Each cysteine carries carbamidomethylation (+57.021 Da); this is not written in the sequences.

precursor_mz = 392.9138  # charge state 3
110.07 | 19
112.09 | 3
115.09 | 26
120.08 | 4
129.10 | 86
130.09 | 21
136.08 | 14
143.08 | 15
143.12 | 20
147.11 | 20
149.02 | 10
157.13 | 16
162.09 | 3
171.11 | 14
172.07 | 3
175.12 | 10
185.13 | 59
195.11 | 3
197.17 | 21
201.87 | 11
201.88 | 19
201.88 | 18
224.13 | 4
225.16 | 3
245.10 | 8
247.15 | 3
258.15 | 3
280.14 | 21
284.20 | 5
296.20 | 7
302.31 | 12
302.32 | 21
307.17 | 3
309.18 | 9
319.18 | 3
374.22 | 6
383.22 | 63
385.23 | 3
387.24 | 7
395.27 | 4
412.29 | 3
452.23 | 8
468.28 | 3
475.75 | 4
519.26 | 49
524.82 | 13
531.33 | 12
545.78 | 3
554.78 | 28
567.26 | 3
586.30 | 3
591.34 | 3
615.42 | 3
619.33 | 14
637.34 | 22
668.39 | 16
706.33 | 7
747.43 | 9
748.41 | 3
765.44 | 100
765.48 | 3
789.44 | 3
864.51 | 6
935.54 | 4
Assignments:
ion	m/z
Imm-H	110.07
Imm-R-NH3	112.09
y1-H2O+	129.10
y1-NH3+	130.09
y1+	147.11
b2-NH3+	225.16
y2-H2O+	258.15
int(LAV)	284.20
b3-NH3+	296.20
y6-H2O++	374.22
y6++	383.22
precursor-NH3+++	387.24
b4-NH3+	395.27
b4+	412.29
y8++	468.28
y9++	524.82
y4+	531.33
int(PHRVE)	619.33
y5+	668.39
y6-H2O+	747.43
y6-NH3+	748.41
y6+	765.44
y7+	864.51
y8+	935.54
Sequence: KLAVPHRVEK
Confidence in the match: confident, 99%
Modifications: none; Elemental formula: C53H93N17O13; Precursor error: +4.8 ppm; Explained intensity: 47%; Backbone bonds with an ion: 7 of 9; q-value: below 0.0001; Organism: Bos taurus; Stretches of unproven order: R7-E9

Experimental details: The specimen is from Bos taurus. The study tests whether a physiologically relevant residual level of MEHP (20 nM) during in vitro maturation of bovine oocytes alters the oocytes and the blastocysts derived from them. The oocytes were matured with or without MEHP for 22 h, and a feasibility proteomic comparison was made on pools of 200 mature oocytes per group (control and MEHP). Recorded for this sample: material: in vitro matured oocytes (pool of 200). Digest: trypsin. Note that the instrument was Q Exactive.